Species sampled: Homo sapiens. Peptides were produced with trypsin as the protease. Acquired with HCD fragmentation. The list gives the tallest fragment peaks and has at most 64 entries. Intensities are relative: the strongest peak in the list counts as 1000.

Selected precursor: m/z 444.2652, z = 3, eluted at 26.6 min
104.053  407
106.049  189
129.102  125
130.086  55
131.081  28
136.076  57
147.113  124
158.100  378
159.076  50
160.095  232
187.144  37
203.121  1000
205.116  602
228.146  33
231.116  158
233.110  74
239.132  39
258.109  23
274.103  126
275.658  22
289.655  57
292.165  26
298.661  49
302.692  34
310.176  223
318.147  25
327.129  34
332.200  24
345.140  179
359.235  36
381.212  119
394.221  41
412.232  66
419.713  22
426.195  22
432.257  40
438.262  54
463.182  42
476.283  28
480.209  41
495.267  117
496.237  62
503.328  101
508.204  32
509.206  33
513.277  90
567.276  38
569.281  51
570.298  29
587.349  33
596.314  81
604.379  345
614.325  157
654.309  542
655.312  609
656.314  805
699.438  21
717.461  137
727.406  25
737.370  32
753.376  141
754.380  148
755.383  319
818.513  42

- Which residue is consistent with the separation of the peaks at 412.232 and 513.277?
  The distance between the peaks is 101.045, which fits the residue mass of threonine (T), 101.048.

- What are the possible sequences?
  RAPSTTLTLRSK
Certainty: confident, 99%
Close rivals: none found

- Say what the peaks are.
  604.379 y5, 614.325 b6, 717.461 y6, 129.102 y1-H2O, 147.113 y1, 495.267 b5-H2O, 503.328 y4, 513.277 b5, 596.314 b6-H2O, 412.232 b4, 130.086 y1-NH3, 438.262 precursor-H2O^3, 298.661 b6-H2O^2, 818.513 y7, 394.221 b4-H2O, 359.235 y6^2, 302.692 y5^2, 228.146 b2, 587.349 y5-NH3, 727.406 b7
Likely also present: MVSADAYK/2 at m/z 442.71, with 231.116 b2, 310.176 y2, 318.147 b3, 381.212 y3, 496.237 y4, 567.276 y5, 654.309 y6, 753.376 y7